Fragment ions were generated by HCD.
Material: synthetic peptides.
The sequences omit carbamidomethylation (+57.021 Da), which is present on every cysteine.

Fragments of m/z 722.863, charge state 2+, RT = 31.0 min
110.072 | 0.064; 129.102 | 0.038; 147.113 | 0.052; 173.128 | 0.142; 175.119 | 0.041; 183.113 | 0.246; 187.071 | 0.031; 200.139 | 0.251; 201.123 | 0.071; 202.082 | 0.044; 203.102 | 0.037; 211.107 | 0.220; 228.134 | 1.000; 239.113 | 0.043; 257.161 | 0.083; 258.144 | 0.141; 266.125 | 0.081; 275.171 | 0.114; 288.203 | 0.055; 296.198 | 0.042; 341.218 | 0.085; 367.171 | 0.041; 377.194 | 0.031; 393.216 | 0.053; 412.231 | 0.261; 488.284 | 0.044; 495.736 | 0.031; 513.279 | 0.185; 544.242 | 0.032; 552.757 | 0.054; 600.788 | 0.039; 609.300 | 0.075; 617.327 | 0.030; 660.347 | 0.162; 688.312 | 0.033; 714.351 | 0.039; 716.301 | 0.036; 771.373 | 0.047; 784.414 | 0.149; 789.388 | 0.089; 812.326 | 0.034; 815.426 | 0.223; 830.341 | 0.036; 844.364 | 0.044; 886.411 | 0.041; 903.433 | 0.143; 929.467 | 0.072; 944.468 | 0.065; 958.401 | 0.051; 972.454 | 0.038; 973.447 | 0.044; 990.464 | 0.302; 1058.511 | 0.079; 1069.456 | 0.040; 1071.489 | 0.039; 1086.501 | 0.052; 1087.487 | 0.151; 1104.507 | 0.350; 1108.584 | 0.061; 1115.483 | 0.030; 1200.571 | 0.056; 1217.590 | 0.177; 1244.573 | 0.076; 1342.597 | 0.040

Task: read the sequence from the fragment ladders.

Neutral mass 1443.711 Da (precursor m/z 722.863, 2+).

y ions: C-terminus first, starting mass water plus a proton (19.018):
y1 147.113: +128.095 = K
y2 275.171: +128.058 = Q
y3 412.231: +137.060 = H
y4 513.279: +101.048 = T
y5 660.347: +147.068 = F
y6 789.388: +129.041 = E
y7 903.433: +114.045 = N
y8 990.464: +87.031 = S
y9 1104.507: +114.043 = N
y10 1217.590: +113.083 = L/I
Taking the last y ion from MH+ leaves 227.13 = a gap that could be A + R, or L/I + N, or Q + V

b series, read from the N-terminus, beginning at a proton (1.007):
b2 228.134: +227.127 = a gap that could be A + R, or L/I + N, or Q + V
b3 341.218: +113.084 = L/I

Reading, N- to C-terminus: <gap 227.127>LNSNEFTHQK (unresolved stretches are given as masses). L stands for leucine or isoleucine, which have the same mass.

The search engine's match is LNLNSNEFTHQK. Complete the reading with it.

LN weighs 227.127, for the gap of 227.127.
Calculated mass 1443.711 Da; observed 1443.711 Da.

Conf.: confident, 99%
Marked peaks: [(147.113, "y(1)"), (275.171, "y(2)"), (412.231, "y(3)"), (513.279, "y(4)"), (660.347, "y(5)"), (789.388, "y(6)"), (903.433, "y(7)"), (990.464, "y(8)"), (495.736, "y(8)^2+"), (1104.507, "y(9)"), (552.757, "y(9)^2+"), (1217.590, "y(10)"), (609.300, "y(10)^2+"), (228.134, "b(2)"), (341.218, "b(3)"), (129.102, "y(1)-H2O"), (257.161, "y(2)-H2O"), (258.144, "y(2)-NH3"), (771.373, "y(6)-H2O"), (886.411, "y(7)-NH3"), (972.454, "y(8)-H2O"), (973.447, "y(8)-NH3"), (1086.501, "y(9)-H2O"), (1087.487, "y(9)-NH3"), (544.242, "y(9)-NH3^2+"), (1200.571, "y(10)-NH3"), (600.788, "y(10)-NH3^2+"), (211.107, "b(2)-NH3"), (200.139, "a(2)"), (714.351, "precursor-NH3^2+"), (202.082, "int NS"), (239.113, "int TH"), (266.125, "int HQ"), (367.171, "int THQ"), (110.072, "immonium H")]